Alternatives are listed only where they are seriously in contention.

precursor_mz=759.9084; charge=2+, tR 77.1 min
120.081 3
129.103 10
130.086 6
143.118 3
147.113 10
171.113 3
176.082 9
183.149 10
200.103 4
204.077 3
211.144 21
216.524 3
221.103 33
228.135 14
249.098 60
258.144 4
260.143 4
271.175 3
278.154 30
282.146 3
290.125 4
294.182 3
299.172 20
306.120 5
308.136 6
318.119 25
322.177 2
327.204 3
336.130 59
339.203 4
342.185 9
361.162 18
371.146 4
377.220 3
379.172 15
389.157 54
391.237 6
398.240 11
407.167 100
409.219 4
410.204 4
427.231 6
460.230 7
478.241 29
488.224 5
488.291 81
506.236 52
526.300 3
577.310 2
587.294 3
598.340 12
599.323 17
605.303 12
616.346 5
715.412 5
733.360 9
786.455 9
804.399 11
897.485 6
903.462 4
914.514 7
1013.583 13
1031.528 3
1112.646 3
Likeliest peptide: [-17.0265]-QHSAVVQAVQPLMK
Reliability: 99%
Other contenders: none
Mods: cyclisation to pyroglutamate on the N-terminus | Elemental formula: C67H111N19O19S | Monoisotopic mass: 1517.8024 Da | Bonds covered: 12 of 13 | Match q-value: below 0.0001 | Source protein: Ketol-acid reductoisomerase (NADP(+)) (ilvC, B4F1U6) | Organism: Proteus mirabilis
Annotation:
b4: 407.167
y4: 488.291
b2: 249.098
b3: 336.130
b4-18: 389.157
b5: 506.236
a2: 221.103
y2: 278.154
a5: 478.241
b3-18: 318.119
internal PL: 211.144
internal VQA: 299.172
y5-17: 599.323
a4: 379.172
internal VQ: 228.135
y9: 1013.583
b6: 605.303
b8: 804.399
internal AVVQ: 398.240
internal PL-28: 183.149
y1: 147.113
y1-18: 129.103
b7: 733.360
y7: 786.455
internal PLM: 342.185
y8: 914.514
y1-17: 130.086
y8-17: 897.485
a3: 308.136
internal QAVQ: 427.231
y3: 391.237
y5: 616.346
y6: 715.412
b5-18: 488.224
internal QPL: 339.203
internal SAV: 258.144
internal QA: 200.103
y2-18: 260.143
b9: 903.462
y10: 1112.646
internal AV: 171.113
internal VVQ: 327.204
b6-18: 587.294
internal AV-28: 143.118
b10: 1031.528
a6: 577.310

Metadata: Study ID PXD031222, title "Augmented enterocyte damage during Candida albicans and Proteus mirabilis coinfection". The study's record names Candida albicans and Proteus mirabilis HI4320. Sample conditions: strain: HI4320; medium: KBM cell culture medium; treatment: none (unconditioned medium); time: 5 h. The proteins underwent trypsin digestion. The mass spectrometer used for acquisition was Q Exactive HF.